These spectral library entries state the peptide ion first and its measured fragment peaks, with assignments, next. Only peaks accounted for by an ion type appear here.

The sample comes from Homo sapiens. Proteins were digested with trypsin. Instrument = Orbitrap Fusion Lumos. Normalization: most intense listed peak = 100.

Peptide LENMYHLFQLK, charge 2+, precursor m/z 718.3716
129.102(57) y1-H2O
130.086(29) y1-NH3
136.075(100) immonium Y
147.112(61) y1
215.139(90) a2
243.134(59) b2
244.091(14) internal-EN
251.149(13) internal-HL
260.196(46) y2
301.128(13) internal-YH
357.177(83) b3
414.213(12) internal-YHL
526.277(17) internal-HLFQ
535.322(56) y4
546.214(17) internal-NMYH
597.307(22) y9 2+
648.407(42) y5
661.823(16) y10 2+
785.464(74) y6
788.333(32) b6
901.420(25) b7
948.527(64) y7
1048.497(30) b8
1079.562(23) y8
1176.550(31) b9
1193.614(42) y9
How sure: 99%

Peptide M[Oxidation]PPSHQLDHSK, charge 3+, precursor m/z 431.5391
129.102(100) y1-H2O
130.086(75) y1-NH3
147.112(42) y1
217.101(35) a2
234.143(41) y2
371.202(33) y3
476.234(43) y8 2+
502.239(95) b5-CH4SO
515.753(36) y9-H2O 2+
524.761(64) y9 2+
573.285(50) y10 2+
581.307(33) y5-H2O
599.314(57) y5
727.369(58) y6
How sure: 99%